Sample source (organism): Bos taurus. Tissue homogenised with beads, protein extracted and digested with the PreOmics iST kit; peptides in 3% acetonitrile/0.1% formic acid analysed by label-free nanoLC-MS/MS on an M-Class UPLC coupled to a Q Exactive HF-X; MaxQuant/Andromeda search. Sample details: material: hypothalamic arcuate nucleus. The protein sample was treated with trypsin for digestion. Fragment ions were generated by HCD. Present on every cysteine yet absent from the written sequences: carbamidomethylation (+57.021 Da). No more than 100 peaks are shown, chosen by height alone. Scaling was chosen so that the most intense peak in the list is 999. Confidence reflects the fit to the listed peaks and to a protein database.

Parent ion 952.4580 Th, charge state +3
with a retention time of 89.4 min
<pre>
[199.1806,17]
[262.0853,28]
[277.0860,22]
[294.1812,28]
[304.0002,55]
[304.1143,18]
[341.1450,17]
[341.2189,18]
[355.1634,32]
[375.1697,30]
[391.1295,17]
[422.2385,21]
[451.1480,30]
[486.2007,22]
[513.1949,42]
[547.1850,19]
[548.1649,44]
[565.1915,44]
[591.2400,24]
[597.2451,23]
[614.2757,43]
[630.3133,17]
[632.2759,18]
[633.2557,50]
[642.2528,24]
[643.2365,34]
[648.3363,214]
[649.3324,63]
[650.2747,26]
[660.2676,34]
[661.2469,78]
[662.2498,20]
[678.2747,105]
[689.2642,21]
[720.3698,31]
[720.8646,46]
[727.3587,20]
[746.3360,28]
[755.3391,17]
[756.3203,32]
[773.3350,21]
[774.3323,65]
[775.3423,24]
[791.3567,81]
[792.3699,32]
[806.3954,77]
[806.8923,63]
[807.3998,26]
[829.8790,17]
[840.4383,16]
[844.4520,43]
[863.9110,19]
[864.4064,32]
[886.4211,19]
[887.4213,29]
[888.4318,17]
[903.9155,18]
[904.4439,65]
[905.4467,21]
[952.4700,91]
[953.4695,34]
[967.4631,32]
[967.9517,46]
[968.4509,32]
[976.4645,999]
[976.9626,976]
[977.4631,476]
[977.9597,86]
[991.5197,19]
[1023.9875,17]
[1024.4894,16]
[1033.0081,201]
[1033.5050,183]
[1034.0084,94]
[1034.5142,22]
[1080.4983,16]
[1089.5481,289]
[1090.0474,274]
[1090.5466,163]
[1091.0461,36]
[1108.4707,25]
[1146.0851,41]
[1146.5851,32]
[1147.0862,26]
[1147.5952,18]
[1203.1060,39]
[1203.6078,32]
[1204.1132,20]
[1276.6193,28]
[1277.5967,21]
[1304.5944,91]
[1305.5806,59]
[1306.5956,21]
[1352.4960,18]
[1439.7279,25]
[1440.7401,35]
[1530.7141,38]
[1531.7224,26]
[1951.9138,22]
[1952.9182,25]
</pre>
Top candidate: SSEM(+15.99)NILIPQDGDYREFPVPEQFK
Probability: 0.99
Calculated monoisotopic mass: 2854.3484 Da | Precursor error: +1.3 ppm | Cleavages seen: 14 of 23 | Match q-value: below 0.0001 | Protein: Adenylyl cyclase-associated protein (CAP2, A0A3Q1MG38) | Position in protein: 444-467 | Precursor neutral mass: 2854.352 Da | Stretches of unproven order: S1-E3, P9-Q10, G12-D13, Y14-E16, P18-V19, P20-E21, F23-K24
Marked peaks:
internal M(+15.99)N: 262.09
internal EM(+15.99): 277.09
y2: 294.18
b3: 304.11
internal PQD: 341.15
internal NIL: 341.22
internal PEQ: 355.16
internal M(+15.99)NI: 375.17
internal EM(+15.99)N: 391.13
y3: 422.24
b4: 451.15
internal PQDGD: 513.19
b5-H2O: 547.19
b5-NH3: 548.16
b5: 565.19
b6-CH4SO: 614.28
y5-H2O: 630.31
y5: 648.34
b6-H2O: 660.27
b6-NH3: 661.25
b6-NH3 M+1: 662.25
b6: 678.27
y11^2: 720.37
b7-CH4SO: 727.36
b7-NH3: 774.33
b7-NH3 M+1: 775.34
b7: 791.36
y13^2: 806.40
y13^2 M+1: 806.89
y13^2 M+2: 807.40
b8-CH4SO: 840.44
y7: 844.45
y14^2: 863.91
y14^2 M+1: 864.41
b8-H2O: 886.42
b8-NH3: 887.42
b8-NH3 M+1: 888.43
b8: 904.44
b8 M+1: 905.45
y16-H2O^2: 967.46
y16-NH3^2: 967.95
y16-NH3^2 M+1: 968.45
y16^2: 976.46
y16^2 M+1: 976.96
y16^2 M+2: 977.46
y16^2 M+3: 977.96
y8: 991.52
y17-H2O^2: 1023.99
y17-H2O^2 M+1: 1024.49
y17^2: 1033.01
y17^2 M+1: 1033.51
y17^2 M+2: 1034.01
y17^2 M+3: 1034.51
y18^2: 1089.55
y18^2 M+1: 1090.05
y18^2 M+2: 1090.55
y18^2 M+3: 1091.05
y19^2: 1146.09
y19^2 M+1: 1146.59
y19^2 M+2: 1147.09
y19^2 M+3: 1147.60
y20^2: 1203.11
y20^2 M+1: 1203.61
y20^2 M+2: 1204.11
y21^2: 1276.62
y11: 1439.73
y11 M+1: 1440.74
y16: 1951.91
y16 M+1: 1952.92